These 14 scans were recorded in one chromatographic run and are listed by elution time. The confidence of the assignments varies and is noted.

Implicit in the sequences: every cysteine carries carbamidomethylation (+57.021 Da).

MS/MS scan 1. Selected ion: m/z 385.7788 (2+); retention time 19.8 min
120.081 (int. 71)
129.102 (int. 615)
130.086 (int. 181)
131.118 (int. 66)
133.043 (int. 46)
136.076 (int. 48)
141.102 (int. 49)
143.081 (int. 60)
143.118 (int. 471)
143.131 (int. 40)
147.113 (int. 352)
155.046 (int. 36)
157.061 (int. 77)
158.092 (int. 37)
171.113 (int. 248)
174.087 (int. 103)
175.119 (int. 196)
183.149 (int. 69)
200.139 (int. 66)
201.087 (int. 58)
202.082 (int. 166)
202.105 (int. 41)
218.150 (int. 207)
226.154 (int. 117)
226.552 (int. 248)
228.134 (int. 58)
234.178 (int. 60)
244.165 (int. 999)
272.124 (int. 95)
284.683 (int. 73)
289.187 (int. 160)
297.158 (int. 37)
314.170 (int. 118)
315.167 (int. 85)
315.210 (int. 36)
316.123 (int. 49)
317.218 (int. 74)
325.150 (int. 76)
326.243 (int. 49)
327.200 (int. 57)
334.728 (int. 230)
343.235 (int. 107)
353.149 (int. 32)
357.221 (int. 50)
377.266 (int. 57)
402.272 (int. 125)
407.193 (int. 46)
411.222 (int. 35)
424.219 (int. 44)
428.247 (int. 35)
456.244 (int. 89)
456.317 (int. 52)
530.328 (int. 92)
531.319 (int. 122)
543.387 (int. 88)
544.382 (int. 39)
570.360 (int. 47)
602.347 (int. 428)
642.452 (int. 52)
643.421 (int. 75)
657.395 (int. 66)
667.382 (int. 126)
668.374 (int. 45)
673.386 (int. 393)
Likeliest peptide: KVLIVAK (80%); or none of these (20%)
Fragment ions: y1 = 147.113 | y2 = 218.150 | y3 = 317.218 | y5 = 543.387 | y6 = 642.452 | y1-H2O = 129.102 | y1-NH3 = 130.086 | y2-H2O = 200.139 | prec-NH3²⁺ = 377.266

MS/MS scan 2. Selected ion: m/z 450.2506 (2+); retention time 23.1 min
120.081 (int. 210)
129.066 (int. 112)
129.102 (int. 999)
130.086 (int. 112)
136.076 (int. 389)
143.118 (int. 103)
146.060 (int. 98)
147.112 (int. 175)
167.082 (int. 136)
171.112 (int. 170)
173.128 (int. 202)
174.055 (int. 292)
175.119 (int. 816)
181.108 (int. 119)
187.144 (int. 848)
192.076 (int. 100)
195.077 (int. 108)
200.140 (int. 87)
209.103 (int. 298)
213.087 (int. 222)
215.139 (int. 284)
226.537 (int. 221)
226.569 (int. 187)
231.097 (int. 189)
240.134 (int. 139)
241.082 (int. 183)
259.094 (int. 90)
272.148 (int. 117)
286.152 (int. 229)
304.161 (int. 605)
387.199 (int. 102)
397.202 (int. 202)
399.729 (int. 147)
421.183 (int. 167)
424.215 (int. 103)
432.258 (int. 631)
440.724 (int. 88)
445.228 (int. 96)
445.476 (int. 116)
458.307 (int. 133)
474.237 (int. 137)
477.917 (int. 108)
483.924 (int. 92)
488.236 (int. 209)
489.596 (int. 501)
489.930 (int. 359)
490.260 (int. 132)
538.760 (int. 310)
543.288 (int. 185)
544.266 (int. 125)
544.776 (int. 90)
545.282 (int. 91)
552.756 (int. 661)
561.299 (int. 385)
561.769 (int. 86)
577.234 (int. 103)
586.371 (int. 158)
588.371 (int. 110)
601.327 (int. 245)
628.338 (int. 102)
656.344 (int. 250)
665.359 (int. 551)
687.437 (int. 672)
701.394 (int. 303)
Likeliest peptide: TPDQVIAR (85%); or none of these (15%)
Fragment ions: y1 = 175.119 | y4 = 458.307 | y5 = 586.371 | y6 = 701.394 | y7²⁺ = 399.729 | a2 = 171.112

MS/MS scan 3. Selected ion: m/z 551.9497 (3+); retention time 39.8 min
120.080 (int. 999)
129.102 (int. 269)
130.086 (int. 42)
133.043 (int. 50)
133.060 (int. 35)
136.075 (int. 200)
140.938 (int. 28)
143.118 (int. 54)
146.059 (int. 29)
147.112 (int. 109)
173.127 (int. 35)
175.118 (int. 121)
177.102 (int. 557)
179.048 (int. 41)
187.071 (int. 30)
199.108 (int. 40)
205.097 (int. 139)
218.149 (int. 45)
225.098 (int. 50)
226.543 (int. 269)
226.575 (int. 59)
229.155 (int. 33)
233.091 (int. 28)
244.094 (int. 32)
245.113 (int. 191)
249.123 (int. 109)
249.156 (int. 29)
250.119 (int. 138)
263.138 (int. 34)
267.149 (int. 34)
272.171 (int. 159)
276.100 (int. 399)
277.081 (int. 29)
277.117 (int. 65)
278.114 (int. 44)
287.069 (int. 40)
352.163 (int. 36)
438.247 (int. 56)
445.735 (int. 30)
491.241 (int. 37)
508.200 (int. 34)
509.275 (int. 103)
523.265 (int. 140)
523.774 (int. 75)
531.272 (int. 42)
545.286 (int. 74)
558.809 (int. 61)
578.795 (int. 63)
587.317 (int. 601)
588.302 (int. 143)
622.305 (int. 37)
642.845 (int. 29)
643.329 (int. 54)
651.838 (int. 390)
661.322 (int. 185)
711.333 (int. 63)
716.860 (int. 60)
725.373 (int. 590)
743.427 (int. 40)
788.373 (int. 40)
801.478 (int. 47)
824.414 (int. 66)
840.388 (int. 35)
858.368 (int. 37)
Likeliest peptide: GFFEGVSRDENIRK (90%)
Fragment ions: y1 = 147.112 | y8²⁺ = 509.275 | y9²⁺ = 558.809 | y10²⁺ = 587.317 | y11²⁺ = 651.838 | y12²⁺ = 725.373 | b2 = 205.097 | b3 = 352.163 | y1-H2O = 129.102 | y1-NH3 = 130.086 | y11-NH3²⁺ = 643.329 | y12-NH3²⁺ = 716.860 | a2 = 177.102 | int. EG = 187.071 | int. EN = 244.094 | int. FE-CO = 249.123 | int. FE = 277.117 | immonium F = 120.080

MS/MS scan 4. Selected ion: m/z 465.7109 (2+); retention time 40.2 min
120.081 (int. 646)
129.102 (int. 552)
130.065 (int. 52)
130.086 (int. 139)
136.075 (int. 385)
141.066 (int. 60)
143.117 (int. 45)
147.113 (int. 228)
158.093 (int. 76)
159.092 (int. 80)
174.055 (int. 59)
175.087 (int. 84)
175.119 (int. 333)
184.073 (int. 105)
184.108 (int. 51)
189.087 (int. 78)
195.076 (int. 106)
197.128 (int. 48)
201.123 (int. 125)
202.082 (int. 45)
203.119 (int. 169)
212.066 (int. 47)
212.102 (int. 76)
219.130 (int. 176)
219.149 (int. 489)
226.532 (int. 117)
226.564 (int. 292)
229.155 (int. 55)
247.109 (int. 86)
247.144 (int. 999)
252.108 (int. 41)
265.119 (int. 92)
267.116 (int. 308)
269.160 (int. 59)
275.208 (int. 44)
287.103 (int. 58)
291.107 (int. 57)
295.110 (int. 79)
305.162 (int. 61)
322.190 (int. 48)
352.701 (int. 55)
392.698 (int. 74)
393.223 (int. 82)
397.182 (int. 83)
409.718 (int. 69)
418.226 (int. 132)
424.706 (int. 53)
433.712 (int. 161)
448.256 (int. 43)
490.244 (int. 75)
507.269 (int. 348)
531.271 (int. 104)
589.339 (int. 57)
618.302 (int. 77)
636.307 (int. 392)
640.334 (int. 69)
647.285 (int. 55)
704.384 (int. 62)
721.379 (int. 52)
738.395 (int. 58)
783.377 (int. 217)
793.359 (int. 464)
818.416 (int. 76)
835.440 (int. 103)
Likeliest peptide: M(+15.99)FENAFR (98%)
Fragment ions: y1 = 175.119 | y2 = 322.190 | y3 = 393.223 | y4 = 507.269 | y5 = 636.307 | y6 = 783.377 | b2 = 295.110 | y1-NH3 = 158.093 | y2-NH3 = 305.162 | y4-NH3 = 490.244 | y5-H2O = 618.302 | a2 = 267.116 | prec-CH4SO²⁺ = 433.712 | immonium F = 120.081

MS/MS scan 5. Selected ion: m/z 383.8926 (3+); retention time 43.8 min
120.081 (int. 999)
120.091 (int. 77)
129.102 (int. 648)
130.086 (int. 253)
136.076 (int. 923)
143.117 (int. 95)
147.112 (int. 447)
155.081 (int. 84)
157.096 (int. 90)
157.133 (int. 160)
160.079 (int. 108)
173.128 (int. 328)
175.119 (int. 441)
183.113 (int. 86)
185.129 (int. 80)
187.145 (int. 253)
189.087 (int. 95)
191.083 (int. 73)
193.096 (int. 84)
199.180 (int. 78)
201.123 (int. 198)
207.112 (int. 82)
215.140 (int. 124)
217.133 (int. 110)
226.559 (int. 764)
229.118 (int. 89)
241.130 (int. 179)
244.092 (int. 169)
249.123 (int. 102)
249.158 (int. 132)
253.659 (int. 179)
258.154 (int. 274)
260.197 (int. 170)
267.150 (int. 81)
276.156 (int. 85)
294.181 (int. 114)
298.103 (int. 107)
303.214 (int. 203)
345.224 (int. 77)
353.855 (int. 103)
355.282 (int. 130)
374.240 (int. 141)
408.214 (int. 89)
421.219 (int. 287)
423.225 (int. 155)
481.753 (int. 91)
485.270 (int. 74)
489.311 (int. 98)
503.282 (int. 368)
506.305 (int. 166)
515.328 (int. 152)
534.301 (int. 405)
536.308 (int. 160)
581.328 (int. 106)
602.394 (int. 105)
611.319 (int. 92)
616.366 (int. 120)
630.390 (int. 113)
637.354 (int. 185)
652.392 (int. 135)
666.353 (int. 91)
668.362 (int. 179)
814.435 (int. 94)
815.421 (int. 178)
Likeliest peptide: TRYLIENLK (99%)
Fragment ions: y1 = 147.112 | y2 = 260.197 | y3 = 374.240 | y4 = 503.282 | y5 = 616.366 | b2 = 258.154 | b3 = 421.219 | b4 = 534.301 | y1-H2O = 129.102 | y1-NH3 = 130.086 | y4-H2O = 485.270 | b2-NH3 = 241.130 | a4 = 506.305 | immonium Y = 136.076

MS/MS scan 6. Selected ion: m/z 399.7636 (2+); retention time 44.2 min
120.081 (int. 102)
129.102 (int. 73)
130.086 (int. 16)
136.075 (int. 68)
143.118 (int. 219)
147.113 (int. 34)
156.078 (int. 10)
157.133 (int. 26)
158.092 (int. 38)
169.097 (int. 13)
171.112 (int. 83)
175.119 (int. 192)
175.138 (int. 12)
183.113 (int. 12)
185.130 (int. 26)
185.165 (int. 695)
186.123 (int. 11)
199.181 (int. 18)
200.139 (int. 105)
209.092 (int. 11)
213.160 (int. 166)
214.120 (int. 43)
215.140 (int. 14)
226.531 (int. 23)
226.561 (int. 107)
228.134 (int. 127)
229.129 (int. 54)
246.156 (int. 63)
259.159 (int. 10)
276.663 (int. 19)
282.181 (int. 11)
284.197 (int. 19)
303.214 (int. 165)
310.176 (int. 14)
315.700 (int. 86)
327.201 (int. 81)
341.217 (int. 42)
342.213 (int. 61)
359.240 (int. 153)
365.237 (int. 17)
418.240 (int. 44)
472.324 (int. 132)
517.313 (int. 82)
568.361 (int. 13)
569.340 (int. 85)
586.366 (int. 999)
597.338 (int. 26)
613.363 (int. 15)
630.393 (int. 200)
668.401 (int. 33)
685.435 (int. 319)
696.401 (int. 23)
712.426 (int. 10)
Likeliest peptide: IVNIIAR (98%)
Fragment ions: y1 = 175.119 | y2 = 246.156 | y3 = 359.240 | y4 = 472.324 | y5 = 586.366 | y6 = 685.435 | b2 = 213.160 | b3 = 327.201 | y1-NH3 = 158.092 | y2-NH3 = 229.129 | y3-NH3 = 342.213 | y5-NH3 = 569.340 | b3-NH3 = 310.176 | a2 = 185.165 | int. IA-CO = 157.133 | int. IA = 185.130 | int. VN-CO = 186.123 | int. NI-CO = 200.139 | int. VN = 214.120 | int. NI = 228.134 | int. NII = 341.217

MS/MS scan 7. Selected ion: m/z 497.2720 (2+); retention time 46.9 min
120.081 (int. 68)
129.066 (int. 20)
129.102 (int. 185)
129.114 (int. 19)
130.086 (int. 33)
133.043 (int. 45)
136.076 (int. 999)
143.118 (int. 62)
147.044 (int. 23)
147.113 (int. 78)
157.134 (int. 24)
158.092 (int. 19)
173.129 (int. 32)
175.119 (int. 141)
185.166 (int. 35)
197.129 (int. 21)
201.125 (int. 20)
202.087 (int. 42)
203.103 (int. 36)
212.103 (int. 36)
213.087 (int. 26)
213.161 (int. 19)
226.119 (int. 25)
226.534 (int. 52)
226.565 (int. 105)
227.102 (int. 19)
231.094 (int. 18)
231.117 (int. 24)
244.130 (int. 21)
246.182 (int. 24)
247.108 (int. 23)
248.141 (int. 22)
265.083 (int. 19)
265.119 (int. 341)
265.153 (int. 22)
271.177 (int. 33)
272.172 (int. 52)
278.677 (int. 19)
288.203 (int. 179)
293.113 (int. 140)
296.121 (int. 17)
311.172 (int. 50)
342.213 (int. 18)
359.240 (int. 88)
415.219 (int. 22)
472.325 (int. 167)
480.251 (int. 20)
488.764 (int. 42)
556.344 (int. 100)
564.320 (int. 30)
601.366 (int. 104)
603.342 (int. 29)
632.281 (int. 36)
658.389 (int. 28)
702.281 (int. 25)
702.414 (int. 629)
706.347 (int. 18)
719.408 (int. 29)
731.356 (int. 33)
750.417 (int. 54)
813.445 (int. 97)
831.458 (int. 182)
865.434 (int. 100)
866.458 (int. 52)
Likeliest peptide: QYVESVIR (35%); or none of these (65%)
Fragment ions: y1 = 175.119 | y2 = 288.203 | y5 = 603.342 | y6 = 702.414 | b6 = 706.347 | y1-NH3 = 158.092 | y2-NH3 = 271.177 | prec-NH3²⁺ = 488.764 | int. VI-CO = 185.166 | int. VI = 213.161 | int. VESV = 415.219 | immonium R = 129.114 | immonium Y = 136.076

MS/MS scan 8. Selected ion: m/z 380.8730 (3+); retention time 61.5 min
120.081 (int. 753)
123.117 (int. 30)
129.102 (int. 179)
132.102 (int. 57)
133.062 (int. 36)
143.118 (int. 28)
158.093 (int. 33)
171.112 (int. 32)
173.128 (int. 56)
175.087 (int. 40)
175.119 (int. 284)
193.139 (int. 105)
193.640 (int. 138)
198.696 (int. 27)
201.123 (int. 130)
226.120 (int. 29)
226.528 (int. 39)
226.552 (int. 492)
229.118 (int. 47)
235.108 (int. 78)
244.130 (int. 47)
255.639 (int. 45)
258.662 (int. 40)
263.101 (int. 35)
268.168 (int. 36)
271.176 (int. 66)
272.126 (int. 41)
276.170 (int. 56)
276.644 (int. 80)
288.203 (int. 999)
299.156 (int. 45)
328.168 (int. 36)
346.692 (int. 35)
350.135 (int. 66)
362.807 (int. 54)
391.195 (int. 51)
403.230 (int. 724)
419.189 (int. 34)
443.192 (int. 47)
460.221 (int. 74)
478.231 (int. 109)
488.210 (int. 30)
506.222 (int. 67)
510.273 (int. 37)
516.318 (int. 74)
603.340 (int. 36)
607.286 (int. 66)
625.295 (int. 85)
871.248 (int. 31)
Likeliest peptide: KDFDSFLLR (85%); or none of these (15%)
Fragment ions: y1 = 175.119 | y2 = 288.203 | b2 = 244.130 | b3 = 391.195 | b4 = 506.222 | y1-NH3 = 158.093 | y2-NH3 = 271.176 | b2-H2O = 226.120 | b4-H2O = 488.210 | a4 = 478.231 | int. SF = 235.108 | int. DF = 263.101 | int. FDS = 350.135 | immonium F = 120.081

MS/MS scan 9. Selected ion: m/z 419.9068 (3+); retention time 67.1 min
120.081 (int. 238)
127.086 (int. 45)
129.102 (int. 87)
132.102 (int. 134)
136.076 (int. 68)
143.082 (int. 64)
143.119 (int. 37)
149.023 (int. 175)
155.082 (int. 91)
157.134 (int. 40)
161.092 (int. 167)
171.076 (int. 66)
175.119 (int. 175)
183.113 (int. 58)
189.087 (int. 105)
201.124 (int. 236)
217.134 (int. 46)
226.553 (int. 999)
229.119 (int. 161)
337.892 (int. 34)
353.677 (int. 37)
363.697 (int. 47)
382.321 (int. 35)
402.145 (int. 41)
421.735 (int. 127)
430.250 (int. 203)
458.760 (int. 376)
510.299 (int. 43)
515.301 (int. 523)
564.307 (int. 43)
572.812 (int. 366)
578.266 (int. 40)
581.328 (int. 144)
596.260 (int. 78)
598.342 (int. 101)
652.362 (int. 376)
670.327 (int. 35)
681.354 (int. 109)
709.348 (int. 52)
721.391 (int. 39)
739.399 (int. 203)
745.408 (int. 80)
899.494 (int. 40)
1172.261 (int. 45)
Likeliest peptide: IDLGPFGNLRR (95%)
Fragment ions: y1 = 175.119 | y7²⁺ = 430.250 | y8²⁺ = 458.760 | y9²⁺ = 515.301 | y10²⁺ = 572.812 | b2 = 229.119 | y5-NH3 = 598.342 | y6-NH3 = 745.408 | y7-NH3²⁺ = 421.735 | y8-NH3 = 899.494 | y10-NH3²⁺ = 564.307 | a2 = 201.124 | int. GP-CO = 127.086 | int. GP = 155.082 | immonium F = 120.081

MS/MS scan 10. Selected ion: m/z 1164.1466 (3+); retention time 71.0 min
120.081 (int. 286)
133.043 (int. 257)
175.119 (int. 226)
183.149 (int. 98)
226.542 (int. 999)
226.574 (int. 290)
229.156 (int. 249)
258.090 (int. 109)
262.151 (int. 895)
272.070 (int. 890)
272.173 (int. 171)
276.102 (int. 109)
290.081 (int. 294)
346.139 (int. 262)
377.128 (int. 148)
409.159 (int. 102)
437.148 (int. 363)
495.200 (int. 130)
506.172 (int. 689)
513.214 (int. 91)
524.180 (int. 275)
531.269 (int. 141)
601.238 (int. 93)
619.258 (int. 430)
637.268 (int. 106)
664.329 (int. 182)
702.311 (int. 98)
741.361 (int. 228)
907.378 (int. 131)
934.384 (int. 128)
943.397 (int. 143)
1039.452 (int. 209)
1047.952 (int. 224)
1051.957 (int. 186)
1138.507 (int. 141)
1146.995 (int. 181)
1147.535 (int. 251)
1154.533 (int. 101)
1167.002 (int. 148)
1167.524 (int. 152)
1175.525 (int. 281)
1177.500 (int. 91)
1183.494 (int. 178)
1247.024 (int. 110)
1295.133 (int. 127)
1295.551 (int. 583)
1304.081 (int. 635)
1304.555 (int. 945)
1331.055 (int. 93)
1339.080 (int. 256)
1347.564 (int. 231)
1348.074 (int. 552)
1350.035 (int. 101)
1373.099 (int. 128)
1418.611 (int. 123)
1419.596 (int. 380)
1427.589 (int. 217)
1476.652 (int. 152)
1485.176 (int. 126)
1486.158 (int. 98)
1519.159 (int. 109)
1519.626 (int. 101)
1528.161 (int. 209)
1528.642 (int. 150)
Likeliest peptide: not identified

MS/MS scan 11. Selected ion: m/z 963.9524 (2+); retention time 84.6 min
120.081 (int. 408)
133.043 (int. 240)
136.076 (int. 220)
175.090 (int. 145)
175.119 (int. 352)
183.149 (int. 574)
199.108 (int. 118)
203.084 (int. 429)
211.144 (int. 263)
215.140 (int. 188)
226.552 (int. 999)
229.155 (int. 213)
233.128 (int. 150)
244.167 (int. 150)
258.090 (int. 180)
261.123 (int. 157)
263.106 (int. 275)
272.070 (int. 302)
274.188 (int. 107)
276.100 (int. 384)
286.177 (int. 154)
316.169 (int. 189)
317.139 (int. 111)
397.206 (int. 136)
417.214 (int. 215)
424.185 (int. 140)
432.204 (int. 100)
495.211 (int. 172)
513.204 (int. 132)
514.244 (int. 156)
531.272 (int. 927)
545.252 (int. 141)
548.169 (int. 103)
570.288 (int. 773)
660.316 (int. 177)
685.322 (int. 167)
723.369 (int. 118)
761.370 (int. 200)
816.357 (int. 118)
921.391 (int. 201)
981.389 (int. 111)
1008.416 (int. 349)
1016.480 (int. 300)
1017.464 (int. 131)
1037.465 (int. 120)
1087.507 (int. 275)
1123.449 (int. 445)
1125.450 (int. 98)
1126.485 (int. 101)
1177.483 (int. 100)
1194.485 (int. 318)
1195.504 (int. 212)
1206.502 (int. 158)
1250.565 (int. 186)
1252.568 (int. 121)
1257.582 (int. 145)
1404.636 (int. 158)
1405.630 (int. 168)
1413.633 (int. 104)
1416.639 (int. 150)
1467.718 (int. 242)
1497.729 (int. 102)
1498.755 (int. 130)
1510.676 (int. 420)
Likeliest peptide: MAITPYYASLMDPDNPK (55%); or MAITPYYASLMDPNDPK (40%)
The fragments do not clearly separate these candidates.
Fragment ions (best match): y2 = 244.167 | y5 = 570.288 | y6 = 685.322 | y7 = 816.357 | y9 = 1016.480 | y10 = 1087.507 | y11 = 1250.565 | y12 = 1413.633 | y13 = 1510.676 | b2 = 203.084 | b3 = 316.169 | b4 = 417.214 | a2 = 175.090 | int. AIT = 286.177 | int. PYY = 424.185 | immonium Y = 136.076

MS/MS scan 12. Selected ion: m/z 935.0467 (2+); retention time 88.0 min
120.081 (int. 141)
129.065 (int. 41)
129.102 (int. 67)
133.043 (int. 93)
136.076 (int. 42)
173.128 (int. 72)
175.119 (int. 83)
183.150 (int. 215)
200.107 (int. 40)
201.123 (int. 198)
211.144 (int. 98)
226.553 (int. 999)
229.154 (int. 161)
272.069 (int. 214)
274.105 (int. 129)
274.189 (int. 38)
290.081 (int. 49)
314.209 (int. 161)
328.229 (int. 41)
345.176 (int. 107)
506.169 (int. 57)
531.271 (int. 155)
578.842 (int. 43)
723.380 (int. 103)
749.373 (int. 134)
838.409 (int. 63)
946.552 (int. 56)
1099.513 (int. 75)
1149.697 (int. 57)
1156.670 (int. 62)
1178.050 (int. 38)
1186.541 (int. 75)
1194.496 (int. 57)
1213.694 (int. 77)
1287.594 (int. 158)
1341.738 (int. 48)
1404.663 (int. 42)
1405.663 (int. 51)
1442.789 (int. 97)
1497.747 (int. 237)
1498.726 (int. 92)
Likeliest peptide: TVLITGAGPIGLM(+15.99)AIQVAK (90%)
Fragment ions: y9 = 946.552 | y11 = 1156.670 | y11²⁺ = 578.842 | y12 = 1213.694 | y14 = 1341.738 | y15 = 1442.789 | b2 = 201.123 | b3 = 314.209 | y1-H2O = 129.102 | y12-CH4SO = 1149.697 | a2 = 173.128

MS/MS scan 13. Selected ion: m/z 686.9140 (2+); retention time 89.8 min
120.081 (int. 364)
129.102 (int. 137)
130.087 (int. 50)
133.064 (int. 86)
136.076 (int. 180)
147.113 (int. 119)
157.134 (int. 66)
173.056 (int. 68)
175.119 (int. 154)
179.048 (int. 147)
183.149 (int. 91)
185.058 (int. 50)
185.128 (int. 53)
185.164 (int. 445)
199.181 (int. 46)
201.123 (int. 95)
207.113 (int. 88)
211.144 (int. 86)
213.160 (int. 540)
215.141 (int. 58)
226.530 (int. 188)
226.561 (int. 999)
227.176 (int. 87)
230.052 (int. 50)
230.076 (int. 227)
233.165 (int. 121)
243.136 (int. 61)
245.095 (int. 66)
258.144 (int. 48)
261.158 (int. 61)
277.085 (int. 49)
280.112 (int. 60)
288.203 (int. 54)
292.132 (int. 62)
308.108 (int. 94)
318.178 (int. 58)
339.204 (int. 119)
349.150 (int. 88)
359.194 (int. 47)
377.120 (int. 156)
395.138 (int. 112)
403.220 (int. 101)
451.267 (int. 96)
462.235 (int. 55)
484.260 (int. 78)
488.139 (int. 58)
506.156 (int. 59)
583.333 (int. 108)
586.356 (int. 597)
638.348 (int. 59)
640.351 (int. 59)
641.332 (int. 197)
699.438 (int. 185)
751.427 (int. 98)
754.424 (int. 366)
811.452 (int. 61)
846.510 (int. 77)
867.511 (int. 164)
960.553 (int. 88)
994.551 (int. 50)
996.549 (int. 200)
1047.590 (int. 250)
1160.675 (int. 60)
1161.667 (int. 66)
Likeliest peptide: VLISNFLPLQTK (99%)
Fragment ions: y1 = 147.113 | y5 = 586.356 | y6 = 699.438 | y7 = 846.510 | y8 = 960.553 | y9 = 1047.590 | y10 = 1160.675 | b2 = 213.160 | y1-H2O = 129.102 | y1-NH3 = 130.087 | y3-NH3 = 359.194 | a2 = 185.164 | int. PLQ = 339.204 | int. SNF = 349.150 | int. ISNF = 462.235 | immonium F = 120.081

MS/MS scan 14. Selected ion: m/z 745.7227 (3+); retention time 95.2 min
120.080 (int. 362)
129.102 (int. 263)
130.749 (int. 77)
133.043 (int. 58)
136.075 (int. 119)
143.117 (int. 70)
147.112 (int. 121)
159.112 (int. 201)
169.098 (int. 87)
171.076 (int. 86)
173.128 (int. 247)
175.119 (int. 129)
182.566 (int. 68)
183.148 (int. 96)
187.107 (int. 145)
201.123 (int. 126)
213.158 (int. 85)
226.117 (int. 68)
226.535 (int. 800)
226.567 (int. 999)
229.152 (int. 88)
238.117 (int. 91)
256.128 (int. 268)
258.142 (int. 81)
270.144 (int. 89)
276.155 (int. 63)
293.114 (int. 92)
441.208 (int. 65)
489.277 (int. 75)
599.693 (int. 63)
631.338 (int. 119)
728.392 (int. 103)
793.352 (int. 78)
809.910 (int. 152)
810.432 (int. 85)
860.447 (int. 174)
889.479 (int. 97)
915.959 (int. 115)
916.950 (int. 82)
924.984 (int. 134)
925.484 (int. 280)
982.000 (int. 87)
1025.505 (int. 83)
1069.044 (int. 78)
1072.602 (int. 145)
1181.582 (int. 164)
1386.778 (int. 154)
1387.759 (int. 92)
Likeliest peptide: VSSIETTMNSLAEKLNQLEK (90%)
Fragment ions: y1 = 147.112 | y2 = 276.155 | y5 = 631.338 | y9 = 1072.602 | y12 = 1386.778 | y15²⁺ = 860.447 | y16²⁺ = 924.984 | b2 = 187.107 | y1-H2O = 129.102 | y2-H2O = 258.142 | y16-H2O²⁺ = 915.959 | b2-H2O = 169.098 | b3-H2O = 256.128 | a2 = 159.112 | y16²⁺ 13C = 925.484

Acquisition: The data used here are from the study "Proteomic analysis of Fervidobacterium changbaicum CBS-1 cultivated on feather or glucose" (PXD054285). Sample species: Fervidobacterium changbaicum. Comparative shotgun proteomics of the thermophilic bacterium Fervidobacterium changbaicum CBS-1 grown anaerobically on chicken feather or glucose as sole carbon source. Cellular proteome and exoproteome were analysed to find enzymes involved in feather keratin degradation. Sample details: strain: CBS-1; genome: CP026721. Proteolysis was carried out with trypsin. MS used: Orbitrap Exploris 480.